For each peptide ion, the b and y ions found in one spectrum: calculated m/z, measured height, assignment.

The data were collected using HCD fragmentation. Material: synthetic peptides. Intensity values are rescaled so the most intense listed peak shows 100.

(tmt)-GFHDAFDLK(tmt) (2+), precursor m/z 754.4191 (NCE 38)
287.1917 30 b1
343.6766 2 b4(2+)
376.2757 47 y1
379.1952 2 b5(2+)
434.2601 38 b2
489.3598 100 y2
510.2429 4 b7(2+)
537.7927 5 y7(2+)
571.3190 22 b3
604.3867 21 y3
611.3269 1 y8(2+)
686.3459 88 b4
751.4551 15 y4
757.3831 20 b5
822.4922 40 y5
904.4515 11 b6
937.5192 19 y6
1019.4784 46 b7
1074.5781 11 y7
1132.5625 7 b8
1221.6465 3 y8

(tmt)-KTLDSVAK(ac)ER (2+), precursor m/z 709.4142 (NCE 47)
175.1190 100 y1
304.1616 15 y2
459.3128 17 b2
474.2671 6 y3
545.3042 11 y4
572.3969 5 b3
687.4238 54 b4
731.4046 77 y6
774.4559 32 b5
873.5243 6 b6
944.5614 6 b7

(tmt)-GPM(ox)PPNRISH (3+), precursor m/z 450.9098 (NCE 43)
156.0768 41 y1
243.1088 8 y2
287.1917 100 b1
362.1985 2 y6(2+)
384.2444 7 b2
410.7249 2 y7(2+)
498.2683 2 b7(2+)
512.2939 2 y4
531.2798 7 b3
626.3369 4 y5
723.3896 18 y6
725.3854 3 b5
820.4424 9 y7